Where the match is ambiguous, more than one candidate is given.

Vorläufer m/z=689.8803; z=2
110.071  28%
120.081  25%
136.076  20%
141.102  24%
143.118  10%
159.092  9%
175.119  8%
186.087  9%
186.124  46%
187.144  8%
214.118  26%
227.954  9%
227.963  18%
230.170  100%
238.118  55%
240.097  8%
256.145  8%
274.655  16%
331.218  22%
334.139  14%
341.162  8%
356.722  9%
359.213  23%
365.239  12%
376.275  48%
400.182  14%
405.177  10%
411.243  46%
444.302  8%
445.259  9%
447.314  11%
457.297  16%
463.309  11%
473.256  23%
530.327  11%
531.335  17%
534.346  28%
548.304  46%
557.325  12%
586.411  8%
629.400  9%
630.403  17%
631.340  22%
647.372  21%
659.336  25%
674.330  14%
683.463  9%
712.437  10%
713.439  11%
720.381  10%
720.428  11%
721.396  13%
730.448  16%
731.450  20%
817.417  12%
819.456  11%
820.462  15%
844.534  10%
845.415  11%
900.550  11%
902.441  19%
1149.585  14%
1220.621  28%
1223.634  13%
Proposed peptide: (+229.16)-ENWWGTK(+229.16) (99%)
PTMs: a TMT 6/10/11-plex tag on the N-terminus and a TMT 6/10/11-plex tag on K7; Precursor error: +1.0 ppm; Matched intensity: 31%; Bonds covered: 6 of 6; Source protein: Protein bark beetle (bark, M9NDE3); Taxon: Drosophila melanogaster
Fragment annotation:
110.071  28% <n/a>
120.081  25% <n/a>
136.076  20% <n/a>
141.102  24% <n/a>
143.118  10% <n/a>
159.092  9% <imm. W>
175.119  8% <n/a>
186.087  9% <n/a>
186.124  46% <n/a>
187.144  8% <n/a>
214.118  26% <n/a>
227.954  9% <n/a>
227.963  18% <n/a>
230.170  100% <tag ion>
238.118  55% <n/a>
240.097  8% <n/a>
256.145  8% <n/a>
274.655  16% <n/a>
331.218  22% <a1>
334.139  14% <n/a>
341.162  8% <n/a>
356.722  9% <n/a>
359.213  23% <b1>
365.239  12% <n/a>
376.275  48% <y1>
400.182  14% <n/a>
405.177  10% <n/a>
411.243  46% <n/a>
444.302  8% <n/a>
445.259  9% <a2>
447.314  11% <n/a>
457.297  16% <n/a>
463.309  11% <n/a>
473.256  23% <b2>
530.327  11% <n/a>
531.335  17% <n/a>
534.346  28% <y3>
548.304  46% <n/a>
557.325  12% <n/a>
586.411  8% <n/a>
629.400  9% <n/a>
630.403  17% <n/a>
631.340  22% <a3>
647.372  21% <n/a>
659.336  25% <b3>
674.330  14% <n/a>
683.463  9% <n/a>
712.437  10% <n/a>
713.439  11% <n/a>
720.381  10% <n/a>
720.428  11% <y4>
721.396  13% <n/a>
730.448  16% <n/a>
731.450  20% <n/a>
817.417  12% <a4>
819.456  11% <n/a>
820.462  15% <n/a>
844.534  10% <n/a>
845.415  11% <b4>
900.550  11% <n/a>
902.441  19% <b5>
1149.585  14% <n/a>
1220.621  28% <n/a>
1223.634  13% <n/a>

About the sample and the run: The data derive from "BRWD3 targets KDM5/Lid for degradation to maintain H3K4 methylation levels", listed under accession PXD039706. Sample species: Drosophila melanogaster. The sample: material: embryos; time: 18-24 h after egg laying; extract: anti-HA immunoprecipitation; mixed conditions: BRWD3-HA IP and Oregon-R control IP, 3 replicates each. Digest: trypsin. Instrument: Orbitrap Fusion, HCD.